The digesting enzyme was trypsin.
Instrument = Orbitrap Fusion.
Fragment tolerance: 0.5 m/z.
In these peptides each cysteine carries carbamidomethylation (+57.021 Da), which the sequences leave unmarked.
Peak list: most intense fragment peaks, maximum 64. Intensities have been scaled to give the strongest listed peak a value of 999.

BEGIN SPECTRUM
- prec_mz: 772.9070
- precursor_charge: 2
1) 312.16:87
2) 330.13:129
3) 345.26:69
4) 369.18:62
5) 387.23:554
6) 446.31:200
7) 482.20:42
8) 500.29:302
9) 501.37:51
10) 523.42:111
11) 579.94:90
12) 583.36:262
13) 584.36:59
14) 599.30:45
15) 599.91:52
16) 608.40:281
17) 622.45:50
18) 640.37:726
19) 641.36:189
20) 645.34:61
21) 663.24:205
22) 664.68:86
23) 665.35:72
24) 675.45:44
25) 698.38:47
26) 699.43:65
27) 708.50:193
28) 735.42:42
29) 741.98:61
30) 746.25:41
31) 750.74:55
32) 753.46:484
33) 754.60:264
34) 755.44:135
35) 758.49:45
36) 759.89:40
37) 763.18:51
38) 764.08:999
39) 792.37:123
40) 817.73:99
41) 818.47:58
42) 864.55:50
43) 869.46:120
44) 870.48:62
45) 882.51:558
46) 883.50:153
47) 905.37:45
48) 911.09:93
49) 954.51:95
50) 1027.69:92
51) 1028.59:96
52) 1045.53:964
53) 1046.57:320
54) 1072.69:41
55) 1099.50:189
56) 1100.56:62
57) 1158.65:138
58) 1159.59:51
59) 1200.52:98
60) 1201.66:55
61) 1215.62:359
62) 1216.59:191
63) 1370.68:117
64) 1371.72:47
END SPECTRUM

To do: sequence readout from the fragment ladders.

The precursor is at m/z 772.9070, its charge is 2+, and its neutral mass is 1543.799 Da.

Reading the y ions from the C-terminus, with water plus a proton (19.018) as the start:
y(n) 345.26: +326.24 = tentatively Y + Y
y(n) 446.31: +101.05 = T
y(n) 583.36: +137.05 = H
y(n) 640.37: +57.01 = G
y(n) 753.46: +113.09 = L/I
y(n) 882.51: +129.05 = E
y(n) 1045.53: +163.02 = Y
y(n) 1158.65: +113.12 = L/I
y(n) 1215.62: +56.97 = G
Gap from the last y ion to MH+: 329.19 = a gap, left open

Series: b; read from: N-terminus; start: a proton (1.007):
b(n) 330.13: +329.12 = a gap, left open
b(n) 387.23: +57.10 = G
b(n) 500.29: +113.06 = L/I
b(n) 663.24: +162.95 = Y
b(n) 792.37: +129.13 = E
b(n) 905.37: +113.00 = L/I
b(n) 1099.50: +194.13 = a gap that could be G + H, or P + P
b(n) 1200.52: +101.02 = T
b(n) 1370.68: +170.16 = a gap that could be A + V, or G + L/I
Taking water and the last b ion from MH+ leaves 156.12 = R

These steps get as far as {329.12}GLYELGHT{170.16}R, leaving the gaps open. L stands for leucine or isoleucine, which have the same mass.

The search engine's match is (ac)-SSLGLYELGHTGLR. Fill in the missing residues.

- (ac)-SSL: calculated 329.159, observed 329.12
- GL: calculated 170.106, observed 170.16
The peptide's calculated mass is 1543.799 Da.

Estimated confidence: confident, 99%
Peak annotations: 312.16 b3-H2O, 330.13 b3, 345.26 y3, 369.18 b4-H2O, 387.23 b4, 446.31 y4, 482.20 b5-H2O, 500.29 b5, 501.37 b5 isotope, 523.42 y9^2+, 579.94 y10^2+, 583.36 y5, 584.36 y5 isotope, 599.30 y11-H2O^2+, 608.40 y11^2+, 622.45 y6-H2O, 640.37 y6, 641.36 y6 isotope, 645.34 b6-H2O, 663.24 b6, 699.43 y13-H2O^2+, 708.50 y13^2+, 735.42 y7-H2O, 753.46 y7, 754.60 y7 isotope, 764.08 precursor-H2O^2+, 792.37 b7, 864.55 y8-H2O, 882.51 y8, 883.50 y8 isotope, 905.37 b8, 1028.59 y9-NH3, 1045.53 y9, 1046.57 y9 isotope, 1099.50 b10, 1100.56 b10 isotope, 1158.65 y10, 1159.59 y10 isotope, 1200.52 b11, 1201.66 b11 isotope, 1215.62 y11, 1216.59 y11 isotope, 1370.68 b13, 1371.72 b13 isotope